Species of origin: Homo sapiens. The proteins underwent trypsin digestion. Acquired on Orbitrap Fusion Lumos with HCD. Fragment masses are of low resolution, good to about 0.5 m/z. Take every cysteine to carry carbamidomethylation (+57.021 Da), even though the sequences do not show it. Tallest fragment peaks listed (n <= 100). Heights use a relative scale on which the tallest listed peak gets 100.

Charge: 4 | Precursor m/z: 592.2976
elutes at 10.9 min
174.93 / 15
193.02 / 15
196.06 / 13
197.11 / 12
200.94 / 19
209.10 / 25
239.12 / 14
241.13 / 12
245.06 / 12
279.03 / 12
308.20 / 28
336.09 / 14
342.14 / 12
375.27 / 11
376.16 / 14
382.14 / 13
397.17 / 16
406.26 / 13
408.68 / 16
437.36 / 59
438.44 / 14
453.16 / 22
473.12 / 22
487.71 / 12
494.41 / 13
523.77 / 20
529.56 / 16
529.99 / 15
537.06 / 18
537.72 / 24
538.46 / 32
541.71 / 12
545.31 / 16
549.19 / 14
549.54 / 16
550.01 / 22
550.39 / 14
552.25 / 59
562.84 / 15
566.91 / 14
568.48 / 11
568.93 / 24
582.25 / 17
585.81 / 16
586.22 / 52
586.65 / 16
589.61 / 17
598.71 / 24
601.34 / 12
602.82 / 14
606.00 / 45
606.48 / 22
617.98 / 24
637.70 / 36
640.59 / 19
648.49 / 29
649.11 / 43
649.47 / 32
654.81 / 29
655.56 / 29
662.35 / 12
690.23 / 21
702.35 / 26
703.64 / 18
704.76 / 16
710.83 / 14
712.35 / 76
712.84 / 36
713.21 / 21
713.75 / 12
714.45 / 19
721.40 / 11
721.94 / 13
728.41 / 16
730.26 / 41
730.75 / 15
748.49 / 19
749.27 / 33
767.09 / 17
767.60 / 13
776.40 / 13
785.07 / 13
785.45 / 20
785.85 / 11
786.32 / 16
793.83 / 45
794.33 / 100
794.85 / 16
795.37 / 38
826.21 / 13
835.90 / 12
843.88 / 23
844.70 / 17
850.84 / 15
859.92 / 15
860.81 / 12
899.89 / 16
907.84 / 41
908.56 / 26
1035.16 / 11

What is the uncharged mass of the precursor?
2365.161 Da, the result of (m/z minus 1.00728) times 4.

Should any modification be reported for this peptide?
No, nothing to report.

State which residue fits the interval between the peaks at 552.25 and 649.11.
The match is proline (P): gap 96.86, residue mass 97.05.

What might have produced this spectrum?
{"VAHEDPMYDIIRDNKRHEK": "confident, 99%"}

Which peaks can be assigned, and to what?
{"794.33": "y12^2+", "712.35": "y11^2+", "552.25": "b5", "437.36": "b4 or y10^3+", "586.22": "b10^2+", "606.00": "y14^3+", "649.11": "b6", "907.84": "y14^2+", "654.81": "y10^2+", "308.20": "b3", "529.99": "b9^2+ or y12^3+"}

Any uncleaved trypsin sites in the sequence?
Count: 3. Location: after R12, K15 and R16.